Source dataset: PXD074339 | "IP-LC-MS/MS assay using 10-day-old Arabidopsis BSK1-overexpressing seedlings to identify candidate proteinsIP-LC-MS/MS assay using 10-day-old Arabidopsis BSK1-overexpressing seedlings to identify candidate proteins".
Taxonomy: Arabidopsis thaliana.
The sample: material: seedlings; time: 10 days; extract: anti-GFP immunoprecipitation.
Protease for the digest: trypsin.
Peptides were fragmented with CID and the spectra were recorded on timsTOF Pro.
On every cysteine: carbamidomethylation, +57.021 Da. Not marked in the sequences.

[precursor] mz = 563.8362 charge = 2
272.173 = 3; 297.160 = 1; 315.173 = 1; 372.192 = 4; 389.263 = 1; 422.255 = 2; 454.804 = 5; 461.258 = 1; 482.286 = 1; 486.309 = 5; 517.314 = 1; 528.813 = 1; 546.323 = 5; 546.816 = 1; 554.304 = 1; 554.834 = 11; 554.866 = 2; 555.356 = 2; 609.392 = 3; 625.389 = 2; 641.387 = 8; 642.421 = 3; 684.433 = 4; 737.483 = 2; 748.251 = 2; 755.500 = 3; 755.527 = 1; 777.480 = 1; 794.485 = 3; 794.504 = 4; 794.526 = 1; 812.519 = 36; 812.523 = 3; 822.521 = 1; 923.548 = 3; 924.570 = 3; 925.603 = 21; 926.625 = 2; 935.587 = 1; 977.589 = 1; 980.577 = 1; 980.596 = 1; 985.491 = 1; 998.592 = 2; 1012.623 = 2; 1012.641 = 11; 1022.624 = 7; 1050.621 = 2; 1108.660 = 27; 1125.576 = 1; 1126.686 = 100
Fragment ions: {"y5": 486.309, "y7": 755.500, "y8": 812.519, "y9": 925.603, "y10": 1012.623, "b3": 315.173, "b4": 372.192, "b6": 641.387, "b9": 923.548, "b10": 980.577, "y6-NH3": 625.389, "b3-H2O": 297.160, "parent-H2O++": 554.834, "parent": 1126.686}
ID: NSIGIRPGKGK [0.99]
Formula: C48H87N17O14
Error: -3.5 ppm
Stretches of unproven order: I5-R6, P7-K9